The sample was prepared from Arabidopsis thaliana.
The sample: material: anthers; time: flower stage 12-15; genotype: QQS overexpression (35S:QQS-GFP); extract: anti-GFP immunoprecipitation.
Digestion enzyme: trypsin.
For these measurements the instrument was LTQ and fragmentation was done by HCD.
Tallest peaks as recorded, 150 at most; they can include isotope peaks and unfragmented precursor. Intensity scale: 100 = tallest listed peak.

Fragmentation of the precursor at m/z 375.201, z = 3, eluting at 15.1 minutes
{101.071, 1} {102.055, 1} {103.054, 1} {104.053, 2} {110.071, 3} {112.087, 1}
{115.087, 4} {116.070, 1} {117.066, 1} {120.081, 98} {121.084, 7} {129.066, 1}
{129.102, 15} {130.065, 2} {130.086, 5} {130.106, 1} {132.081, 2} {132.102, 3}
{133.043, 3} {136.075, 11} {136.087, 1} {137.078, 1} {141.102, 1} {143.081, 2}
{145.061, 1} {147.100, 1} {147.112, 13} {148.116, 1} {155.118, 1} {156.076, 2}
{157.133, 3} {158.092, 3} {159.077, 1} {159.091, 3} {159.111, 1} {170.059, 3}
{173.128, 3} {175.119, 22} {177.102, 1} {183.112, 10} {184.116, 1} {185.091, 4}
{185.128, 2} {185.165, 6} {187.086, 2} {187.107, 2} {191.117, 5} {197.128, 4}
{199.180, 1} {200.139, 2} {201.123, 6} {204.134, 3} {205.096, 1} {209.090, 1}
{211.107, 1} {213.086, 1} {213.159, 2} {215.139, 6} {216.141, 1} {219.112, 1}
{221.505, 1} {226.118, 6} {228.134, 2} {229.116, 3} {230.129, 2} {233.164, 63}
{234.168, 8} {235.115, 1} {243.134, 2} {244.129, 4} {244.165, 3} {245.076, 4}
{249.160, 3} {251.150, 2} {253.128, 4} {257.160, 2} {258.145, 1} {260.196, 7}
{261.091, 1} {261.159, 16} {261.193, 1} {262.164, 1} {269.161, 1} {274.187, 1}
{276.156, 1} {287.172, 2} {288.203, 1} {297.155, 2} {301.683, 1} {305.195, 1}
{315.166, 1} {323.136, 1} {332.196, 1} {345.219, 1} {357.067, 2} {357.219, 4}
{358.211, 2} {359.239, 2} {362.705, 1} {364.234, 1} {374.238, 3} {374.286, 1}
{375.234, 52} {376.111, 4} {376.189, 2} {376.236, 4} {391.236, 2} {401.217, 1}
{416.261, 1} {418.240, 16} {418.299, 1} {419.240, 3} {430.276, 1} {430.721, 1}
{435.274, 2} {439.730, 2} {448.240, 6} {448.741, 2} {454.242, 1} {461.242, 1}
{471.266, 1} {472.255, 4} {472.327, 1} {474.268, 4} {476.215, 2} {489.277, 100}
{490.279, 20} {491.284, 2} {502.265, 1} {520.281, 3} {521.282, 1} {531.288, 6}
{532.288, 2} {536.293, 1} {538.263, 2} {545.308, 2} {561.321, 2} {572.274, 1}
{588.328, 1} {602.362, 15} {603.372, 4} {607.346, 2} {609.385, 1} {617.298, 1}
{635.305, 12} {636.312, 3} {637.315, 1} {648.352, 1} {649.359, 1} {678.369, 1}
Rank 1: EVGNDHLALR
Conf.: strong
Mods: none
Calculated monoisotopic mass: 1122.5782 Da
Backbone bonds with an ion: 7 of 9
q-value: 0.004
Interpreted peaks:
175.119 → y1
288.203 → y2
359.239 → y3
472.327 → y4
609.385 → y5
305.195 → y5++
362.705 → y6++
448.240 → y8++
229.116 → b2
158.092 → y1-NH3
439.730 → y8-NH3++
211.107 → b2-H2O
102.055 → a1
201.123 → a2
258.145 → a3
110.071 → imm. H
112.087 → imm. R-NH3
448.741 → y8++ 13C